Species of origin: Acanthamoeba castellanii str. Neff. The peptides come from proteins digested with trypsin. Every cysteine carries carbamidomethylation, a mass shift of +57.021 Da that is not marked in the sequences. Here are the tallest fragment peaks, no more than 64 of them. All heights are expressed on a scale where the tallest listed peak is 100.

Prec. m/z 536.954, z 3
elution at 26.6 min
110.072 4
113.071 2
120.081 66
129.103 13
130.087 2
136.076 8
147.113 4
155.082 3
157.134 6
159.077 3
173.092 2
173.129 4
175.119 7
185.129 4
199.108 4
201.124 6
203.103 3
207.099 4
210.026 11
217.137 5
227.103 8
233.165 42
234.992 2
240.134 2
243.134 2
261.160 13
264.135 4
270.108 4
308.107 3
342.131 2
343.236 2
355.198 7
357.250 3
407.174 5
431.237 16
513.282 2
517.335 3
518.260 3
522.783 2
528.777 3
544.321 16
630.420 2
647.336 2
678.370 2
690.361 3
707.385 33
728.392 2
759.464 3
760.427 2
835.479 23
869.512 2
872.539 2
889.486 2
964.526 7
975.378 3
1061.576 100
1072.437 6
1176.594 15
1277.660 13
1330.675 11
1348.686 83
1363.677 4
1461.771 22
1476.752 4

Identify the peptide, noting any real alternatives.
FLATDPEKYLGQAR (probable, 90%)

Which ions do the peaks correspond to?
- 120.081: imm(F)
- 136.076: imm(Y)
- 155.082: AT-H2O internal
- 157.134: LA-CO internal
- 173.092: AT internal
- 175.119: y(1)
- 185.129: LA internal
- 199.108: PE-CO internal
- 227.103: PE internal
- 233.165: a(2)
- 261.160: b(2)
- 342.131: DPE internal
- 355.198: PEK internal
- 431.237: y(4)
- 518.260: PEKY internal
- 522.783: y(9)-NH3++
- 544.321: y(5)
- 690.361: y(6)-NH3
- 707.385: y(6)
- 835.479: y(7)
- 964.526: y(8)
- 1061.576: y(9)
- 1176.594: y(10)
- 1277.660: y(11)
- 1330.675: y(12)-H2O
- 1348.686: y(12)
- 1461.771: y(13)

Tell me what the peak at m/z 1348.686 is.
Peak m/z 1348.686 -> y(12): the last 12 residues (ATDPEKYLGQAR), charge 1+.